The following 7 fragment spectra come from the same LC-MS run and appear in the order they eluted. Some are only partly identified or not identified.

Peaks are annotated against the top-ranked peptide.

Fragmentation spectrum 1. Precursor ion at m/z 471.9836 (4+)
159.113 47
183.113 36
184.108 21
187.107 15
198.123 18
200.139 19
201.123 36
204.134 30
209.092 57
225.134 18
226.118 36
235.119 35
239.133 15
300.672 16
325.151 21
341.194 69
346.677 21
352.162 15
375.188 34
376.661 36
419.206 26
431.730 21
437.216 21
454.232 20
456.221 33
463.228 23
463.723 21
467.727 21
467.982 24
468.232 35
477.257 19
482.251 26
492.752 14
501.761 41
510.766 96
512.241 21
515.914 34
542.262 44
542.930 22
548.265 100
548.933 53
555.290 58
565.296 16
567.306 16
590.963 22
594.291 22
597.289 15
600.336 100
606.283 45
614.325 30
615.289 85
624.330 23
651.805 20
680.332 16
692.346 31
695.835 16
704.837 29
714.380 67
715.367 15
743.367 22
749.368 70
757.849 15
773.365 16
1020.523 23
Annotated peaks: 204.134 = y2 +GK, 341.194 = y3 +H, 456.221 = y4 +D, 555.290 = y5 +V, 692.346 = y6 +H, 346.677 = y6++, 749.368 = y7 +G, 375.188 = y7++, 431.730 = y8++ +I, 482.251 = y9++ +T, 1020.523 = y10 +G, 510.766 = y10++, 567.306 = y11++ +I, 624.330 = y12++ +N, 704.837 = y13++ +C[+58.0055], 773.365 = y14++ +H, 515.914 = y14+++, 548.265 = y15+++ +P, 590.963 = y16+++ +K, 477.257 = b4, 239.133 = b4++, 376.661 = b6++ +C[+58.0055]N, 512.241 = b9++ +IGT, 597.289 = b11++ +IG, 187.107 = y2-NH3, 501.761 = y10-H2O++, 695.835 = y13-H2O++, 225.134 = b2-H2O, 226.118 = b2-NH3, 467.727 = p-NH3++++, 235.119 = int. PH, 352.162 = int. HVD, 467.982 = p-NH3++++ 13C, 468.232 = p-NH3++++ 13C2
First choice: NKPHC[+58.0055]NIGTIGHVDHGK
Posterior probability: 90%
Competing matches: -

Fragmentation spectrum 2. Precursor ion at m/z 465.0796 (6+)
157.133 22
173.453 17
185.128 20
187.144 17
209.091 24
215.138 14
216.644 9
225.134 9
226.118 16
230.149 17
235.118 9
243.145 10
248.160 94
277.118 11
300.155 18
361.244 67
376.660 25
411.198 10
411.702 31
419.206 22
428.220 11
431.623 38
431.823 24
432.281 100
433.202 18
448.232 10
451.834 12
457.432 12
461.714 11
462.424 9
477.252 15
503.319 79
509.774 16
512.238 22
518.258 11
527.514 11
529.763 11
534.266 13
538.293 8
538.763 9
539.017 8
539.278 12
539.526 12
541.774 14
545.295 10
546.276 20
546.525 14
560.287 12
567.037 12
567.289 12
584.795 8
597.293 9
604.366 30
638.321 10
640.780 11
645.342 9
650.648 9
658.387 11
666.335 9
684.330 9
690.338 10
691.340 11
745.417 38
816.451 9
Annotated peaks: 248.160 = y2 +TK, 361.244 = y3 +I, 432.281 = y4 +A, 216.644 = y4++, 503.319 = y5 +A, 604.366 = y6 +T, 243.145 = b2 +NK, 477.252 = b4 +PH, 376.660 = b6++ +C[+58.0055]N, 433.202 = b7++ +I, 461.714 = b8++ +G, 512.238 = b9++ +T, 597.293 = b11++ +IG, 690.338 = b19+++, 230.149 = y2-H2O, 816.451 = y16-H2O++, 225.134 = b2-H2O, 226.118 = b2-NH3, 157.133 = int. AI-CO, 185.128 = int. AI, 187.144 = int. TI-CO, 215.138 = int. TI, 235.118 = int. PH
First choice: NKPHC[+58.0055]NIGTIGHVDHGKTTLTAAITK
Posterior probability: 90%
Competing matches: -

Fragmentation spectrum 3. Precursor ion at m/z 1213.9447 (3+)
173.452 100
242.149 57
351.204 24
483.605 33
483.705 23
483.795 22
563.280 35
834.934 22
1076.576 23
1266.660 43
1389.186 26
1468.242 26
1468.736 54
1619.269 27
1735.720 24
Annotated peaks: 351.204 = y3 +FGK, 563.280 = y5 +PD, 1076.576 = y11, 1266.660 = y25++, 1389.186 = y28++ +SSA, 1468.242 = y30++ +SA, 242.149 = b2 +IQ, 1468.736 = y30++ 13C
First choice: IQYGGSVSASSAPELFTQADIDGGLVGGASLKPDFGK
Posterior probability: 60%
Competing matches: anything else - 40%

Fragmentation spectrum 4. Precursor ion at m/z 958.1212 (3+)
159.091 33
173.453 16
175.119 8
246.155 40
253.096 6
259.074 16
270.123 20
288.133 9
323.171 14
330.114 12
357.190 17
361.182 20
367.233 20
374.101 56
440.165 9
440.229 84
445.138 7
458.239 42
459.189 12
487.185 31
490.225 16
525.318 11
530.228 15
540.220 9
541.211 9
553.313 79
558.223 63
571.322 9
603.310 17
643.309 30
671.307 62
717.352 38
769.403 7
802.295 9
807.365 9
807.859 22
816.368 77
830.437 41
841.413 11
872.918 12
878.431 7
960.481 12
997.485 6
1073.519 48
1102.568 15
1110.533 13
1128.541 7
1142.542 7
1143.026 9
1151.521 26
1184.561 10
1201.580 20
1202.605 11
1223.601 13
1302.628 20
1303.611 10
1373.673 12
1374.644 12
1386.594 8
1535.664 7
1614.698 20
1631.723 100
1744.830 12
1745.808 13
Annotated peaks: 175.119 = y1 +R, 246.155 = y2 +A, 361.182 = y3 +D, 490.225 = y4 +E, 603.310 = y5 +L, 717.352 = y6 +N, 830.437 = y7 +L, 1073.519 = y9 +NE, 1201.580 = y10 +Q, 1302.628 = y11 +T, 1373.673 = y12 +A, 1631.723 = y14 +PC[+58.0055], 816.368 = y14++, 1744.830 = y15 +L, 872.918 = y15++, 1151.521 = y20++, 357.190 = b3 +GIW, 458.239 = b4 +T, 571.322 = b5 +I, 1128.541 = b10, 1184.561 = y10-NH3, 643.309 = y11-NH3++, 1614.698 = y14-NH3, 807.365 = y14-H2O++, 807.859 = y14-NH3++, 440.229 = b4-H2O, 553.313 = b5-H2O, 1110.533 = b10-H2O, 1223.601 = b11-H2O, 259.074 = int. PC[+58.0055], 270.123 = int. WT-H2O, 288.133 = int. WT, 330.114 = int. PC[+58.0055]A, 374.101 = int. PC[+58.0055]D, 487.185 = int. IPC[+58.0055]D, 558.223 = int. PC[+58.0055]DIA, 671.307 = int. PC[+58.0055]DIAL, 159.091 = Imm-W
First choice: GIWTIPC[+58.0055]DIALPC[+58.0055]ATQNELNLEDAR
Posterior probability: 90%
Competing matches: -
Organism: Enterocloster citroniae

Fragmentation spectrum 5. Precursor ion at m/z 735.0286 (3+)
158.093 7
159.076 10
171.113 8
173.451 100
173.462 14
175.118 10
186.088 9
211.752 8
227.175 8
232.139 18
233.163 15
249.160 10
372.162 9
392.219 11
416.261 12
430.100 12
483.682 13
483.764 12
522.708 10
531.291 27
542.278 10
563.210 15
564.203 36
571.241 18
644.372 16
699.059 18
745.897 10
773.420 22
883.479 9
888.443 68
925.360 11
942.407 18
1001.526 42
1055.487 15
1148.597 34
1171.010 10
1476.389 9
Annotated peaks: 175.118 = y1 +R, 232.139 = y2 +G, 416.261 = y4 +AI, 531.291 = y5 +D, 644.372 = y6 +I, 773.420 = y7 +E, 888.443 = y8 +D, 1001.526 = y9 +I, 1148.597 = y10 +F, 186.088 = b2 +NA, 571.241 = b6, 942.407 = b9 +PC[+58.0055]I, 1055.487 = b10 +I, 925.360 = b9-NH3, 158.093 = a2, 171.113 = int. IG, 227.175 = int. II, 372.162 = int. PC[+58.0055]I
First choice: NAAENAPC[+58.0055]IIFIDEIDAIGR
Posterior probability: 90%
Competing matches: -
Organism: [Clostridium] asparagiforme

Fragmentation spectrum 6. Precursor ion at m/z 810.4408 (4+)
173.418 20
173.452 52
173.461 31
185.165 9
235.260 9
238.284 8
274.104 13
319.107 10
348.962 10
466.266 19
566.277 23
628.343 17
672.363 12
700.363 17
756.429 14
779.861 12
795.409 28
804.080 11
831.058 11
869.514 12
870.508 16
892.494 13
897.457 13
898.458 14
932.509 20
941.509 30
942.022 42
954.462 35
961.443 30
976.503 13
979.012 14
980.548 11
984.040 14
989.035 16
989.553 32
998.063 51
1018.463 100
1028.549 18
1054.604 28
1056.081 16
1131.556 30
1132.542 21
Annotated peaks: 466.266 = y4, 700.363 = y6 +AY, 961.443 = y9 +GGM(ox), 1018.463 = y10 +G, 1131.556 = y11 +I, 566.277 = y11++, 756.429 = b7, 869.514 = b8 +I, 941.509 = b17++, 998.063 = b18++ +L, 1054.604 = b19++ +I, 954.462 = y10-CH4SO, 932.509 = b17-H2O++, 989.035 = b18-H2O++, 989.553 = b18-NH3++, 319.107 = int. GGGM(ox)
First choice: VSDKINVINNLLDKVDTLIIGGGM(ox)AYTFAK
Posterior probability: 90%
Competing matches: -
Modified residues: oxidation on M24

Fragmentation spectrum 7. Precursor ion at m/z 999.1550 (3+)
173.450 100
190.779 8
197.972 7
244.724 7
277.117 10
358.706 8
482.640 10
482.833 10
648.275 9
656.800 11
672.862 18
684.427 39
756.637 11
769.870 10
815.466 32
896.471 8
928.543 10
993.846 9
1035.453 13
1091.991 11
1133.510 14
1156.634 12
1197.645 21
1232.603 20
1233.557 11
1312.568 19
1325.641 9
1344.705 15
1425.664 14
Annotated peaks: 684.427 = y6, 815.466 = y7 +M, 928.543 = y8 +I, 1156.634 = y10 +NN, 1133.510 = b11
First choice: VAETTGKDAMEVFEEAMNNIMPVLEVK
Posterior probability: 60%
Competing matches: anything else - 40%

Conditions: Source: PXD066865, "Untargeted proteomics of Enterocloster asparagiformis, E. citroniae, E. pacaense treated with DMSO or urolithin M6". Conditions of this sample: material: cell lysate; treatment: vehicle (DMSO); time: 4 h. The enzyme used for digestion was trypsin. Acquired on Orbitrap Fusion.